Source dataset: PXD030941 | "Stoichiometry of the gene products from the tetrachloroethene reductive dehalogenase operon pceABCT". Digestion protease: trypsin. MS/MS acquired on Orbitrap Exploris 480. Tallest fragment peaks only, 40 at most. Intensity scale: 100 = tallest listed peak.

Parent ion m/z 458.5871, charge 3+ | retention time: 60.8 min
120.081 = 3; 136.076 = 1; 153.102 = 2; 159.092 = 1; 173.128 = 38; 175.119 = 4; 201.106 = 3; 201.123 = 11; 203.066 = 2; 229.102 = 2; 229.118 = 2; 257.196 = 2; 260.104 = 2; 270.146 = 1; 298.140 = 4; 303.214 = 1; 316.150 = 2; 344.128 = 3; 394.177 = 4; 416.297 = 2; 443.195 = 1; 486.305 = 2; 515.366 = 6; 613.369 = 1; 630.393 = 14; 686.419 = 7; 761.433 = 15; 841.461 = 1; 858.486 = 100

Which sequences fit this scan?
SLDSIPMDVLKR (prob. 99%)

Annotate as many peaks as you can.
a2 at 173.13, y1 at 175.12, internal PM-CO at 201.11, b2 at 201.12, internal DS at 203.07, internal PM at 229.10, internal LD at 229.12, b3-H2O at 298.14, y2 at 303.21, b3 at 316.15, internal PMD at 344.13, y3 at 416.30, internal PMDV at 443.20, y4 at 515.37, y5-NH3 at 613.37, y5 at 630.39, y6 at 761.43, y7-NH3 at 841.46, y7 at 858.49

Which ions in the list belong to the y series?
y1, y2, y3, y4, y5, y6 and y7.